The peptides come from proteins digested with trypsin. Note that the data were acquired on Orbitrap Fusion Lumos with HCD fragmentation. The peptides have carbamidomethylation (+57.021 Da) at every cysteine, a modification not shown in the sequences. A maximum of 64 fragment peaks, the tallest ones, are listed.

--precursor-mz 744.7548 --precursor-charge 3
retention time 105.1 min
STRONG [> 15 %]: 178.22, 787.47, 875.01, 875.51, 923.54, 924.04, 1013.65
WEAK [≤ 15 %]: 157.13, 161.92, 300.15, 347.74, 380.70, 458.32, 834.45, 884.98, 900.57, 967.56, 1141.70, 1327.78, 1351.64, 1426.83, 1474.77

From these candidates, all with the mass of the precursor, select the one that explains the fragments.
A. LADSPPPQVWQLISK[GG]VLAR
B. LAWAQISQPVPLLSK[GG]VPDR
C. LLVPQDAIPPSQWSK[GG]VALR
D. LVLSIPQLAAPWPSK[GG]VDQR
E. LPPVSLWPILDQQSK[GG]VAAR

A = LADSPPPQVWQLISK[GG]VLAR. Matched b and y ion counts: 9 for A, 1 for B, 1 for C, 0 for D and 0 for E.

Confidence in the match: high
Ions assigned:
- 157.13: a2
- 300.15: b3
- 787.47: y6
- 875.01: y14^2
- 875.51: y14^2+i
- 900.57: y7
- 923.54: y15^2
- 924.04: y15^2+i
- 1013.65: y8
- 1141.70: y9
- 1327.78: y10
- 1426.83: y11